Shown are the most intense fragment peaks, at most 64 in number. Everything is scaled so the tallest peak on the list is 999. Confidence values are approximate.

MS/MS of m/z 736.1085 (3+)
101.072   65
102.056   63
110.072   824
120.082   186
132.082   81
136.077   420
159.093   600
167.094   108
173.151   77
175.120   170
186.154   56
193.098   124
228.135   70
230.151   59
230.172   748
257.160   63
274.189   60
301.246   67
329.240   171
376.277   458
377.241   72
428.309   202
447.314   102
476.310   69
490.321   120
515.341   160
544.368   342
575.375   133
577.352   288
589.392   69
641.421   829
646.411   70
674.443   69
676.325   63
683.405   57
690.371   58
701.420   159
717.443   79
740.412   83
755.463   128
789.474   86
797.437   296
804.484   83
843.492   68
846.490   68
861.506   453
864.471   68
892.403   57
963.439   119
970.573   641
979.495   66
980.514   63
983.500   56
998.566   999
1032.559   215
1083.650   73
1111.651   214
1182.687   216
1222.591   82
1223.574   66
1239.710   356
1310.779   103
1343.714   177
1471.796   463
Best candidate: (tmt)-FVLGASGHIAGVINPPAK(tmt)
Assignment confidence: 99%
Other candidates: nothing close
Chemical formula: C97[13C]8H170N24[15N]2O25 | Calculated monoisotopic mass: 2205.3040 Da | Precursor error: -0.1 ppm | Bonds covered: 15 of 17 | Protein: Poly(3-hydroxyalkanoate) polymerase subunit PhaC (phaC, P23608) | Species: Cupriavidus necator | Residues whose order the peaks leave open: A5-S6, V12-I13
Marked peaks: 998.566 -> b8; 641.421 -> y4; 110.072 -> imm. H; 230.172 -> whole tag; 970.573 -> a8; 376.277 -> y1; 861.506 -> b7; 1239.710 -> b11; 544.368 -> y3; 1182.687 -> b10; 1111.651 -> b9; 120.082 -> imm. F; 755.463 -> y5; 447.314 -> y2; 804.484 -> b6; 1083.650 -> a9; 377.241 -> b1; 646.411 -> b4; 228.135 -> int IN; 589.392 -> b3; 476.310 -> b2; 843.492 -> b7-H2O

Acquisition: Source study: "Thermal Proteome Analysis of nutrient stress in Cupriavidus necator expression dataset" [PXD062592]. Taxon: Cupriavidus necator H16. Experimental condition: strain: H16; material: cells. Proteolysis: trypsin. Acquisition was done on Q Exactive. Multiply charged fragments may be listed at their singly charged m/z, since the data were charge-deconvoluted.